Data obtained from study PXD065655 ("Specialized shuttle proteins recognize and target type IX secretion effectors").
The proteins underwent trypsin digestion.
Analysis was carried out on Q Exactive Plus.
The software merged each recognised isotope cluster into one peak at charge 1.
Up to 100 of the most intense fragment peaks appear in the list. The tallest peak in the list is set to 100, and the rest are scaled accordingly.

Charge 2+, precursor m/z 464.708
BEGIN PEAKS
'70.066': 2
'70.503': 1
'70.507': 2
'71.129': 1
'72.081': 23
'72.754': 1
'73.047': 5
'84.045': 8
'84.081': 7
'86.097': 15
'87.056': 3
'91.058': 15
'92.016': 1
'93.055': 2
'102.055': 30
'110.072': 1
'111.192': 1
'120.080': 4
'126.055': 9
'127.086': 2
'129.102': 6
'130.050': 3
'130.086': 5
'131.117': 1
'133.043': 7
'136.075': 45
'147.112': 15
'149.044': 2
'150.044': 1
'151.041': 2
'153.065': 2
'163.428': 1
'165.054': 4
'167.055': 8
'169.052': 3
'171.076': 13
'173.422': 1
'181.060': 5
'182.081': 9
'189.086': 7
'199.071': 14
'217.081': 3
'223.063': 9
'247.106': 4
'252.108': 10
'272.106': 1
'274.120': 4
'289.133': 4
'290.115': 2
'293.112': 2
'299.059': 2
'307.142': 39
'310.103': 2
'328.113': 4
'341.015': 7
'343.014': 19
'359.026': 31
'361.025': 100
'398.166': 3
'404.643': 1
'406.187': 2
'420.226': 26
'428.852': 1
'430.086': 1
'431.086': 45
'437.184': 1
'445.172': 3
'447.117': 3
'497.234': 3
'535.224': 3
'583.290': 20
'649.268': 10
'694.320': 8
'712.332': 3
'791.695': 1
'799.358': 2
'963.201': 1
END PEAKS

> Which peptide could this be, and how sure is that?
ESEYLC[+57.0215]K
Estimated probability: 99%
Other possibilities: n/a

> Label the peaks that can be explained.
136.075: Y immonium | 307.142: y2 | 102.055: a1 | 420.226: y3 | 583.290: y4 | 86.097: L/I immonium | 147.112: y1 | 199.071: b2-18 | 694.320: y5-18 | 84.045: E-18 immonium | 133.043: C(cam) immonium | 84.081: K-17 immonium | 189.086: a2 | 129.102: y1-18 | 130.086: y1-17 | 289.133: y2-18 | 328.113: b3-18 | 217.081: b2 | 712.332: y5 | 290.115: y2-17 | 799.358: y6 | 437.184: internal YLC[+57.0215]

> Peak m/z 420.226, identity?
m/z 420.226 is y3: the last 3 residues (LCK), charge 1+.

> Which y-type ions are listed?
y1, y2, y3, y4, y5 and y6.